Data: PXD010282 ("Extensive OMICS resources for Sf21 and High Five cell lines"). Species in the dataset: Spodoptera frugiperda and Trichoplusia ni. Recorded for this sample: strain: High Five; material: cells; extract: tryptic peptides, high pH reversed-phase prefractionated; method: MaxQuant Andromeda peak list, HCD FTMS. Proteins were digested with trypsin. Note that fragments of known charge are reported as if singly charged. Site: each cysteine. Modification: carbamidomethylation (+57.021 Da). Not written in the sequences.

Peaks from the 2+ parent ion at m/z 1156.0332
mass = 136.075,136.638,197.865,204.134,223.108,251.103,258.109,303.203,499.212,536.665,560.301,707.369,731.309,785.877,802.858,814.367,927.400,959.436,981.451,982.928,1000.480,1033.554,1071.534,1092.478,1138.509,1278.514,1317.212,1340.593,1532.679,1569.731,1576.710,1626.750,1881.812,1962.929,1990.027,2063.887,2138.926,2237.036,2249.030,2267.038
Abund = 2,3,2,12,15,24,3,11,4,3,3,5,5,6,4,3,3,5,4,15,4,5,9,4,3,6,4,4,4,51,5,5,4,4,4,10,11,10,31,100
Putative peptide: SYVSGFTPSQADVQVFEQVGK with a calcium ion in place of two protons (+37.947 Da); the site is not settled [40%]
Precursor neutral mass: 2310.052 Da
Annotated peaks: 136.075: imm(Y) | 204.134: y2+ | 223.108: a2+ | 251.103: b2+ | 303.203: y3+ | 560.301: y5+ | 707.369: y6+ | 981.451: y18++ | 1033.554: y9+ | 1278.514: b12+ | 1569.731: y14+